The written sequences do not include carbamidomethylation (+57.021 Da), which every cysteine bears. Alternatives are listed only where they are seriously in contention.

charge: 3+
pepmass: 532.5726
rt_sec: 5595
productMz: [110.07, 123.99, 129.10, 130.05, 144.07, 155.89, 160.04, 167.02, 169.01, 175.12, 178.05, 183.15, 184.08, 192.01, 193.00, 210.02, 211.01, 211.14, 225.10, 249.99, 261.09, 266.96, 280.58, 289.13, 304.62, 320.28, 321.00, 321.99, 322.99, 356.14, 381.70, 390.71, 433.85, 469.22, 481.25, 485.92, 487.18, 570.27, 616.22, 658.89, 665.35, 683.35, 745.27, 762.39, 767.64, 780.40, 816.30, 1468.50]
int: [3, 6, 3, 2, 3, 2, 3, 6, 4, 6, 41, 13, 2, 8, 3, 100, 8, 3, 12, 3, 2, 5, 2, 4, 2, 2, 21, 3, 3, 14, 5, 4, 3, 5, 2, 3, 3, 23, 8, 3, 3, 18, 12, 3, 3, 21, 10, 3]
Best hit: SHMMEEAPLTYMR 0.99
Molecular formula: C67H106N18O21S3 | Theoretical neutral mass: 1594.6942 Da | Explained intensity: 36% | Backbone bonds with an ion: 10 of 12 | Observed mass: 1594.696 Da
Annotated peaks: 110.07 imm. H | 175.12 y1 | 225.10 b2 | 289.13 y2-NH3 | 356.14 b3 | 381.70 y6-H2O++ | 390.71 y6++ | 469.22 y3 | 487.18 b4 | 570.27 y4 | 616.22 b5 | 665.35 y5-H2O | 683.35 y5 | 745.27 b6 | 780.40 y6 | 816.30 b7

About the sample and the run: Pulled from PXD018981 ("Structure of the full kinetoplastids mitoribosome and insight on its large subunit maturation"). The study covers Leishmania tarentolae and Trypanosoma cruzi cruzi. Proteins precipitated in cold ammonium acetate/methanol, digested with trypsin, analysed by nanoLC-MS/MS on a Q Exactive Plus with EASY-nanoLC 1000, label-free. The proteins underwent trypsin digestion.